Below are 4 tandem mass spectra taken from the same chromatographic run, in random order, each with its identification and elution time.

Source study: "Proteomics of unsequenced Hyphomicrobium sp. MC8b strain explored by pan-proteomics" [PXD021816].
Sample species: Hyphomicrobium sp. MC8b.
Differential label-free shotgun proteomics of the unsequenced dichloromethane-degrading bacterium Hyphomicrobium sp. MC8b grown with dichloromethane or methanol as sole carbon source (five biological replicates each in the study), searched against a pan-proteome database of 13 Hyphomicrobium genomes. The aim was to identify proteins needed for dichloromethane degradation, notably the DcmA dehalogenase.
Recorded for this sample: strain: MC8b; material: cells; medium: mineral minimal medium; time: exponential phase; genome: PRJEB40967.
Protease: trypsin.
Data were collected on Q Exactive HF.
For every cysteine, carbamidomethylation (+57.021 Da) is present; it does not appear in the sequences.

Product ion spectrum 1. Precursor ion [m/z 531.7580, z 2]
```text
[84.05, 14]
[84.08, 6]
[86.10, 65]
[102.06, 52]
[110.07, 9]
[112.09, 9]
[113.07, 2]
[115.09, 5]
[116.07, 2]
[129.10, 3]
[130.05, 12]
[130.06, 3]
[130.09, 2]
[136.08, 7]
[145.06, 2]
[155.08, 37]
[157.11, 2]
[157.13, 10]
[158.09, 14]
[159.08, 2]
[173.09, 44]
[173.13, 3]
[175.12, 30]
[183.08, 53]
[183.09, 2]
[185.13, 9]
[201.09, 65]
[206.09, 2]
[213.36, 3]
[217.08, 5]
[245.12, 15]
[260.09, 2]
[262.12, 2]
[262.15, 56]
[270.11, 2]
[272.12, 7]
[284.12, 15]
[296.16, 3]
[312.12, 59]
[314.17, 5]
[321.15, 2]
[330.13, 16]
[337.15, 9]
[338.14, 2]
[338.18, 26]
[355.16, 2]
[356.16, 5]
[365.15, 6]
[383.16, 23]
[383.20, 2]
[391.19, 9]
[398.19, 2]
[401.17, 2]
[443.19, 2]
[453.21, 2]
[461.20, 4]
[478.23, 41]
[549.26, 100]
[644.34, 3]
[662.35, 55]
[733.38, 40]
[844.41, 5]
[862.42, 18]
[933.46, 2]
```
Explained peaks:
m/z 84.05: immonium E-H2O
m/z 86.10: immonium L/I
m/z 102.06: a1+
m/z 112.09: immonium R-NH3
m/z 157.11: y1-H2O+
m/z 157.13: internal-AL-CO
m/z 158.09: y1-NH3+
m/z 173.09: a2+
m/z 175.12: y1+
m/z 183.08: b2-H2O+
m/z 185.13: internal-AL
m/z 201.09: b2+
m/z 217.08: internal-TD
m/z 245.12: y2-NH3+
m/z 262.15: y2+
m/z 272.12: internal-AEA
m/z 296.16: internal-EAL-H2O
m/z 312.12: b3-H2O+
m/z 314.17: internal-EAL
m/z 330.13: b3+
m/z 383.16: b4-H2O+
m/z 401.17: b4+
m/z 461.20: y4-NH3+
m/z 478.23: y4+
m/z 549.26: y5+
m/z 644.34: y6-H2O+
m/z 662.35: y6+
m/z 733.38: y7+
m/z 844.41: y8-H2O+
m/z 862.42: y8+
m/z 933.46: y9+
ID: EAEALATDSR, high, 99%
Retention time: 16.1 min

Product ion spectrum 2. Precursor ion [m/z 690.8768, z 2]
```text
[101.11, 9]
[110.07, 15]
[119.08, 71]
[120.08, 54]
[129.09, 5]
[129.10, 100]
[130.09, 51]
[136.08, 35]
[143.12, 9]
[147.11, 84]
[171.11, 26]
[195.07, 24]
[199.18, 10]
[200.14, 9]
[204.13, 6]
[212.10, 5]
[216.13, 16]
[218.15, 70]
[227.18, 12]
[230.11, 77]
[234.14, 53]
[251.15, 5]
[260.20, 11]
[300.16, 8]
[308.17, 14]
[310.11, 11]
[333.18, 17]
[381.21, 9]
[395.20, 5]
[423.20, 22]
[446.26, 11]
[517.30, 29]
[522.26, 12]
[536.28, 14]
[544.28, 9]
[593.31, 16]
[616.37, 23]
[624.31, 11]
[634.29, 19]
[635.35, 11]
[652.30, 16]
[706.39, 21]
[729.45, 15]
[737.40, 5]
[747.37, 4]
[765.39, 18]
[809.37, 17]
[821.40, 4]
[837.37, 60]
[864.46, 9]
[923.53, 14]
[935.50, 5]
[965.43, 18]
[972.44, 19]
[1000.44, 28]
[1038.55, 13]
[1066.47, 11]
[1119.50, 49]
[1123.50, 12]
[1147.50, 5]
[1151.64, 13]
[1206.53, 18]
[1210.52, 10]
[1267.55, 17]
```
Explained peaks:
m/z 101.11: immonium K
m/z 110.07: immonium H
m/z 129.10: y1-H2O+
m/z 130.09: y1-NH3+
m/z 147.11: y1+
m/z 200.14: y2-H2O+
m/z 212.10: b2-H2O+
m/z 218.15: y2+
m/z 230.11: b2+
m/z 300.16: internal-ALN(+0.98)
m/z 308.17: internal-GHL
m/z 310.11: internal-DGH
m/z 333.18: y3+
m/z 423.20: internal-LDGH
m/z 446.26: y4+
m/z 517.30: y5+
m/z 616.37: y6+
m/z 624.31: a6+
m/z 634.29: b6-H2O+
m/z 652.30: b6+
m/z 729.45: y7+
m/z 737.40: a7+
m/z 747.37: b7-H2O+
m/z 765.39: b7+
m/z 864.46: b8+
m/z 923.53: y9+
m/z 935.50: b9+
m/z 1038.55: y10+
m/z 1151.64: y11+
ID: TQLDGHLVALN(+0.98)AK, high, 99%
Retention time: 44.6 min

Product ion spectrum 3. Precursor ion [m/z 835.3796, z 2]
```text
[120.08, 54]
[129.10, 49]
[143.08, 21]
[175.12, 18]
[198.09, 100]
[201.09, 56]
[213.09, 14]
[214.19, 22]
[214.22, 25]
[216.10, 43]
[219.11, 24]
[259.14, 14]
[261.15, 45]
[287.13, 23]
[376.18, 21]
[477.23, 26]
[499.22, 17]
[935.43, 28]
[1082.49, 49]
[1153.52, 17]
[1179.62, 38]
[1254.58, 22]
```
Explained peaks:
m/z 120.08: immonium F
m/z 129.10: y1-H2O+
m/z 143.08: internal-AA
m/z 198.09: b3-H2O+
m/z 201.09: internal-AE
m/z 216.10: b3+
m/z 219.11: internal-AF
m/z 259.14: a4+
m/z 261.15: y2+
m/z 287.13: b4+
m/z 376.18: y3+
m/z 477.23: y4+
m/z 499.22: b6-H2O+
m/z 935.43: y8+
m/z 1082.49: y9+
m/z 1153.52: y10+
m/z 1254.58: y11+
ID: GSAAETAFCNALTN(+0.98)NK, fairly high, 95%
Retention time: 56.6 min

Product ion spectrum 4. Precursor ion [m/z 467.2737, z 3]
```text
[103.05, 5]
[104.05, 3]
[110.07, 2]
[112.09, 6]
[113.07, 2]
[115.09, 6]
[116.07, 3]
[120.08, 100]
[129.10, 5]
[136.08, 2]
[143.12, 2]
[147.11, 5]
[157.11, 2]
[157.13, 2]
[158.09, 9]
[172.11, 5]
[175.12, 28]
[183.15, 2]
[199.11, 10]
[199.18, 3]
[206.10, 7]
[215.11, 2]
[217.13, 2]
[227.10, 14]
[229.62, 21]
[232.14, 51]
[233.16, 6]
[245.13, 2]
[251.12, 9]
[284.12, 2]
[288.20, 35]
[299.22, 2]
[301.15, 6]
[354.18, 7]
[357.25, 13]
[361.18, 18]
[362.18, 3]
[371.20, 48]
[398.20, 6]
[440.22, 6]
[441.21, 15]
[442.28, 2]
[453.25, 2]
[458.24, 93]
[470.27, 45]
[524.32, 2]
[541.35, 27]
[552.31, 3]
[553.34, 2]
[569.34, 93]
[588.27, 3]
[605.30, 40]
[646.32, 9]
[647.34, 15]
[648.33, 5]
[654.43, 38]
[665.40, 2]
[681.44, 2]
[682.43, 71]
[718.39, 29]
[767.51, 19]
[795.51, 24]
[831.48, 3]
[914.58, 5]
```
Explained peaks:
m/z 112.09: immonium R-NH3
m/z 120.08: b2-NH3++
m/z 157.11: y1-H2O+
m/z 158.09: y1-NH3+
m/z 175.12: y1+
m/z 199.11: internal-PE-CO
m/z 215.11: y2-NH3+
m/z 217.13: internal-FP-CO
m/z 227.10: internal-PE
m/z 229.62: y4++
m/z 232.14: y2+
m/z 245.13: internal-FP
m/z 284.12: internal-PEG
m/z 354.18: b3-NH3+
m/z 361.18: y3+
m/z 371.20: b3+
m/z 440.22: y4-H2O+
m/z 441.21: y4-NH3+
m/z 442.28: a4+
m/z 453.25: b4-NH3+
m/z 458.24: y4+
m/z 470.27: b4+
m/z 541.35: a5+
m/z 552.31: b5-NH3+
m/z 569.34: b5+
m/z 588.27: y5-NH3+
m/z 605.30: y5+
m/z 654.43: a6+
m/z 665.40: b6-NH3+
m/z 682.43: b6+
m/z 718.39: y6+
m/z 767.51: a7+
m/z 795.51: b7+
m/z 831.48: y7+
ID: RVDVVILFPEGR, high, 99%
Retention time: 64.8 min